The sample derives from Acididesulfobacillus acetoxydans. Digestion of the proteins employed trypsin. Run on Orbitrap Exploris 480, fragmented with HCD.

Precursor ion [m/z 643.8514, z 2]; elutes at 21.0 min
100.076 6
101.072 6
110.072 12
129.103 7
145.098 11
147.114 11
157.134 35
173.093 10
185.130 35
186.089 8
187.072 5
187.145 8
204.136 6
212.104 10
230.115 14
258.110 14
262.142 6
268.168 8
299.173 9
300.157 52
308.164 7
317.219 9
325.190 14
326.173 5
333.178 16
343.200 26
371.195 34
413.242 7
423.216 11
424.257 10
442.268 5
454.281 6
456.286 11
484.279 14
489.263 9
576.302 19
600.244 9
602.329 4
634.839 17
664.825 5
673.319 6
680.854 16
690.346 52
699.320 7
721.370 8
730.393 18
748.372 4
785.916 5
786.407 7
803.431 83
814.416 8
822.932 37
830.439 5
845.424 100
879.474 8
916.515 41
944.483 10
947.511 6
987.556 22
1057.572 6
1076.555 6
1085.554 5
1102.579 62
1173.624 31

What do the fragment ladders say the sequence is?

The precursor's neutral mass is 1285.688 Da, given m/z 643.8514 and charge 2+.

y series, reading in from the C-terminus, initial value water plus a proton (19.018):
y1 147.114: +128.096 = K
y2 262.142: +115.028 = D
y3 333.178: +71.036 = A
y? 576.302: +243.124 = a gap that may be D + K, or R + S (this step gives no order)
y? 690.346: +114.044 = N
y? 803.431: +113.085 = L/I
y? 916.515: +113.084 = L/I
y? 987.556: +71.041 = A
y? 1102.579: +115.023 = D
y? 1173.624: +71.045 = A
Beyond the last y ion, up to the whole peptide (MH+): 113.07 = L/I

From a start of one proton (1.007), the b ions read from the N-terminal end:
b2 185.130: +184.123 = a gap that may be A + L/I (this step gives no order)
b3 300.157: +115.027 = D
b4 371.195: +71.038 = A
b5 484.279: +113.084 = L/I

Together the steps give LADALLN{243.124}ADK, with each open stretch written as its mass. L is written for L/I.

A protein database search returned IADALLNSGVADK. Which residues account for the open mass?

Gap 243.124 -> SGV (243.122)
Whole peptide: calculated 1285.688 Da, measured 1285.688.

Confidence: confident, 99%
Explained peaks: {"y1+ +K": 147.114, "y2+ +D": 262.142, "y3+ +A": 333.178, "y6+ +SGV": 576.302, "y7+ +N": 690.346, "y8+ +L": 803.431, "y9+ +L": 916.515, "y10+ +A": 987.556, "y11+ +D": 1102.579, "y12+ +A": 1173.624, "b2+ +IA": 185.130, "b3+ +D": 300.157, "b4+ +A": 371.195, "b5+ +L": 484.279, "y1-H2O+": 129.103, "y7-NH3+": 673.319, "y8-NH3+": 786.407, "y11-NH3+": 1085.554, "a2+": 157.134, "a5+": 456.286, "internal-AD": 187.072, "internal-ADA": 258.110, "internal-DALL": 413.242}
Likely interfering peptide: ATIGQVGNLEHENIHLGK, 3+, precursor 644.01. Ions: b2+ 173.093, y2+ 204.136, y3+ 317.219, b4+ 343.200, y4+ 454.281, y8+ 947.511, y9+ 1076.555